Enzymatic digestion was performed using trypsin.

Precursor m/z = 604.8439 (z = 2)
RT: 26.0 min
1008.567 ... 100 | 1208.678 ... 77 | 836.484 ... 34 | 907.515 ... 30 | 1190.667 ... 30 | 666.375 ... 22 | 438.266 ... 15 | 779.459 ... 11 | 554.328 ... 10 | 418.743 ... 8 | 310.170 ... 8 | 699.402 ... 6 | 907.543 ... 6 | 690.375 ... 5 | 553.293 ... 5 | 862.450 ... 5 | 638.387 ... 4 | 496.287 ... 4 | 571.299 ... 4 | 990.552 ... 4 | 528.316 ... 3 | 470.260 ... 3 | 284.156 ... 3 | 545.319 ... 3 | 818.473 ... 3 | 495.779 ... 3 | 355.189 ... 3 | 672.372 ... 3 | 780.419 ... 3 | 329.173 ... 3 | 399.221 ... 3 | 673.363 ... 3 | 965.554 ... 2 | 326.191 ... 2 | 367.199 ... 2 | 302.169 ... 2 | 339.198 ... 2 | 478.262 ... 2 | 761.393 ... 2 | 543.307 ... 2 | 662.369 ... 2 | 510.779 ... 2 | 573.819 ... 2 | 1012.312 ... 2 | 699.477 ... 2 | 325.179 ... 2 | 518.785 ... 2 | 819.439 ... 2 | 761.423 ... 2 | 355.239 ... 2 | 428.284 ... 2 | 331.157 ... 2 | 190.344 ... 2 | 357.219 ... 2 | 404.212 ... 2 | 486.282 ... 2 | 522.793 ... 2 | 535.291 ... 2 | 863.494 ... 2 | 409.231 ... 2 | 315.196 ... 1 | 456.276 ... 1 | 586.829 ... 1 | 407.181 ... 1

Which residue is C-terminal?
K (lysine).

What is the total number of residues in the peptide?
Residue count: 11.

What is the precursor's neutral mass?
(m/z − 1.00728) × 2 = 1207.673 Da.

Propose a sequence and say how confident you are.
TVTAGLLDKYK [very strong, 99%]

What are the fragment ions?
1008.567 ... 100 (y9) | 1208.678 ... 77 (p) | 836.484 ... 34 (y7) | 907.515 ... 30 (y8) | 1190.667 ... 30 (unknown) | 666.375 ... 22 (y5) | 438.266 ... 15 (y3) | 779.459 ... 11 (y6) | 554.328 ... 10 (unknown) | 418.743 ... 8 (y7^2+) | 310.170 ... 8 (y2) | 699.402 ... 6 (unknown) | 907.543 ... 6 (unknown) | 690.375 ... 5 (unknown) | 553.293 ... 5 (y4) | 862.450 ... 5 (unknown) | 638.387 ... 4 (b7-H2O) | 496.287 ... 4 (unknown) | 571.299 ... 4 (unknown) | 990.552 ... 4 (y9-H2O) | 528.316 ... 3 (unknown) | 470.260 ... 3 (unknown) | 284.156 ... 3 (b3-H2O) | 545.319 ... 3 (y10-H2O^2+) | 818.473 ... 3 (y7-H2O) | 495.779 ... 3 (y9-H2O^2+) | 355.189 ... 3 (b4-H2O) | 672.372 ... 3 (unknown) | 780.419 ... 3 (unknown) | 329.173 ... 3 (unknown) | 399.221 ... 3 (int. GLLD) | 673.363 ... 3 (unknown) | 965.554 ... 2 (unknown) | 326.191 ... 2 (unknown) | 367.199 ... 2 (unknown) | 302.169 ... 2 (b3) | 339.198 ... 2 (unknown) | 478.262 ... 2 (unknown) | 761.393 ... 2 (unknown) | 543.307 ... 2 (b6) | 662.369 ... 2 (unknown) | 510.779 ... 2 (unknown) | 573.819 ... 2 (unknown) | 1012.312 ... 2 (unknown) | 699.477 ... 2 (unknown) | 325.179 ... 2 (y5-NH3^2+) | 518.785 ... 2 (unknown) | 819.439 ... 2 (unknown) | 761.423 ... 2 (unknown) | 355.239 ... 2 (unknown) | 428.284 ... 2 (unknown) | 331.157 ... 2 (unknown) | 190.344 ... 2 (unknown) | 357.219 ... 2 (unknown) | 404.212 ... 2 (unknown) | 486.282 ... 2 (unknown) | 522.793 ... 2 (unknown) | 535.291 ... 2 (unknown) | 863.494 ... 2 (unknown) | 409.231 ... 2 (unknown) | 315.196 ... 1 (unknown) | 456.276 ... 1 (unknown) | 586.829 ... 1 (unknown) | 407.181 ... 1 (unknown)

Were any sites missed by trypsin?
Total missed: 1 (after K9).